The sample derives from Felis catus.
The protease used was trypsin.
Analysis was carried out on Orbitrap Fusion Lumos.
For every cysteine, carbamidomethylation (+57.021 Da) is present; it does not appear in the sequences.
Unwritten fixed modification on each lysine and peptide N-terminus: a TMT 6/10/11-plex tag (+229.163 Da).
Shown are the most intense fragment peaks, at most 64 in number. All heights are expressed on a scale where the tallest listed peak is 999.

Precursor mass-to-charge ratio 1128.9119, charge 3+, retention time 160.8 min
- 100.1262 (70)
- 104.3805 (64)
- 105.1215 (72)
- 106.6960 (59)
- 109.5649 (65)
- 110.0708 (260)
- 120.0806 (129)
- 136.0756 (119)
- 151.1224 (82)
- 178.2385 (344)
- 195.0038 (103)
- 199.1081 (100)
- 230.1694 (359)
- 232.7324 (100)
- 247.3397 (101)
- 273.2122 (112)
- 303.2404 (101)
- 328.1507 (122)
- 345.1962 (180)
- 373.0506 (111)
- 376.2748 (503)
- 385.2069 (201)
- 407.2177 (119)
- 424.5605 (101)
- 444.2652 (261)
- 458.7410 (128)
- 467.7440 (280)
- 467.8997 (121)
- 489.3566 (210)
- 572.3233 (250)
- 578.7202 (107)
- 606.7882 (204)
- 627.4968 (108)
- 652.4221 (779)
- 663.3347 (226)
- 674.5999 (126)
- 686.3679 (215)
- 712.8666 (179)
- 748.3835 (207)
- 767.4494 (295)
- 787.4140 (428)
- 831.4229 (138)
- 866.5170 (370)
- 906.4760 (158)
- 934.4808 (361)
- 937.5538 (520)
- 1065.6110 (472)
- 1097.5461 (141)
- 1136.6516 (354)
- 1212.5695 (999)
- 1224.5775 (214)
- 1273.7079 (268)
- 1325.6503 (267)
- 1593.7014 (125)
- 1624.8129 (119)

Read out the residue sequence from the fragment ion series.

The precursor ion at m/z 1128.9119 carries charge 3+, so its neutral mass is 3383.714 Da.

y ladder, read from the C-terminal end, beginning with water plus a proton (19.018):
y1 376.2748: +357.2570 = K(+229.16)
y2 489.3566: +113.0818 = L/I
y3 652.4221: +163.0655 = Y
y4 767.4494: +115.0273 = D
y5 866.5170: +99.0676 = V
y6 937.5538: +71.0368 = A
y7 1065.6110: +128.0572 = Q
y8 1136.6516: +71.0406 = A
y9 1273.7079: +137.0563 = H
Taking the last y ion from MH+ leaves 2111.01 = a gap, left open

b ladder, starting at 1.007 for a proton, read from the N-terminus:
b1 345.1962: +344.1889 = D with the terminal +229.16
b2 444.2652: +99.0690 = V
b3 572.3233: +128.0581 = Q
b4 686.3679: +114.0446 = N
b5 787.4140: +101.0461 = T
b6 934.4808: +147.0668 = F
b7 1097.5461: +163.0653 = Y
b8 1212.5695: +115.0234 = D
b9 1325.6503: +113.0808 = L/I
b? 1624.8129: +299.1626 = a gap that may be L/I + W (this step gives no order)

The complement of y 1273.7079 lies 487.21 from b 1624.8129: a gap, left open

From these steps alone: DVQNTFYDL{299.1626}{487.21}HAQAVDYLK. Any L could be I.

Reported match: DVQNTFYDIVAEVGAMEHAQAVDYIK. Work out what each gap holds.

The gap of 299.1626 is VAE, calculated 299.148.
The gap of 487.21 is VGAME, calculated 487.210.
The peptide's calculated mass is 3383.711 Da.

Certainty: almost certain, 99%
Fragment matches:
| m/z | ion |
|---|---|
| 110.0708 | Imm-H |
| 120.0806 | Imm-F |
| 136.0756 | Imm-Y |
| 230.1694 | whole tag |
| 345.1962 | b1 |
| 376.2748 | y1 |
| 444.2652 | b2 |
| 489.3566 | y2 |
| 572.3233 | b3 |
| 652.4221 | y3 |
| 686.3679 | b4 |
| 767.4494 | y4 |
| 787.4140 | b5 |
| 831.4229 | y13²⁺ |
| 866.5170 | y5 |
| 934.4808 | b6 |
| 937.5538 | y6 |
| 1065.6110 | y7 |
| 1097.5461 | b7 |
| 1136.6516 | y8 |
| 1212.5695 | b8 |
| 1224.5775 | b20²⁺ |
| 1273.7079 | y9 |
| 1325.6503 | b9 |
| 1624.8129 | b12 |